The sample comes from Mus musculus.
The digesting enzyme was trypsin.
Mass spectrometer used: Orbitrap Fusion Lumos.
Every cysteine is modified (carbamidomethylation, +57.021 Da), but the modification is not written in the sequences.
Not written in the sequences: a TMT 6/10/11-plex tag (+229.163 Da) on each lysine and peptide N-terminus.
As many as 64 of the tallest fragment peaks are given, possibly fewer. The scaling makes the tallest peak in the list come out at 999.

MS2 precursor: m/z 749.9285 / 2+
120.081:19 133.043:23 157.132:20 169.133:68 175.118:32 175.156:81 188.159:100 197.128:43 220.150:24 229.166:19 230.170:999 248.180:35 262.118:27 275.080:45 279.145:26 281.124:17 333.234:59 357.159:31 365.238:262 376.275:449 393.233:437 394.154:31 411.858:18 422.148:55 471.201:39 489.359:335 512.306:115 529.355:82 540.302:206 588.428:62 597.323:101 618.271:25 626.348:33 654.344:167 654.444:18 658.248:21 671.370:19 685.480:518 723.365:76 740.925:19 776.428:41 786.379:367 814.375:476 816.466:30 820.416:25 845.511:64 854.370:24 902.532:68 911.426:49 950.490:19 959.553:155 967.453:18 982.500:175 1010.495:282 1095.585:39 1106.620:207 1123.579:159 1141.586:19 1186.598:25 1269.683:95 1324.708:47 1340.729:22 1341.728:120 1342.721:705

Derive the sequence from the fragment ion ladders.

Taking the precursor at m/z 749.9285 with its charge of 2+, we get a neutral mass of 1497.842 Da.

Series: y; read from: C-terminus; start: water plus a proton (19.018):
y1 376.275: +357.257 = K(+229.16)
y2 489.359: +113.084 = L/I
y3 588.428: +99.069 = V
y4 685.480: +97.052 = P
y5 845.511: +160.031 = C(+57.02)
y6 902.532: +57.021 = G
y7 959.553: +57.021 = G
y8 1106.620: +147.067 = F
Interval from the last y ion to the full peptide (MH+): 392.23 = Y with the terminal +229.16

b ions read from the N-terminal end; the starting point is a proton (1.007):
b1 393.233: +392.226 = Y with the terminal +229.16
b2 540.302: +147.069 = F
b3 597.323: +57.021 = G
b4 654.344: +57.021 = G
b5 814.375: +160.031 = C(+57.02)
b6 911.426: +97.051 = P
b7 1010.495: +99.069 = V
b8 1123.579: +113.084 = L/I
What is left from the last b ion to MH+ less water: 357.26 = K(+229.16)

The matching peptide is YFGGCPVIK; 1497.842 Da is its calculated mass. Caveat: nothing in these steps tells L from I.

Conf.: 0.99
Ion assignments: immonium F at 120.081; immonium C(cam) at 133.043; PV-CO internal at 169.133; PV internal at 197.128; intact tag at 230.170; FGG internal at 262.118; GGC internal at 275.080; CPV internal at 357.159; a1 at 365.238; y1 at 376.275; b1 at 393.233; FGGC internal at 422.148; y2 at 489.359; a2 at 512.306; b2 at 540.302; y3 at 588.428; b3 at 597.323; a4 at 626.348; b4 at 654.344; y4 at 685.480; precursor-H2O++ at 740.925; a5 at 786.379; b5 at 814.375; y5 at 845.511; y6 at 902.532; b6 at 911.426; y7 at 959.553; a7 at 982.500; b7 at 1010.495; a8 at 1095.585; y8 at 1106.620; b8 at 1123.579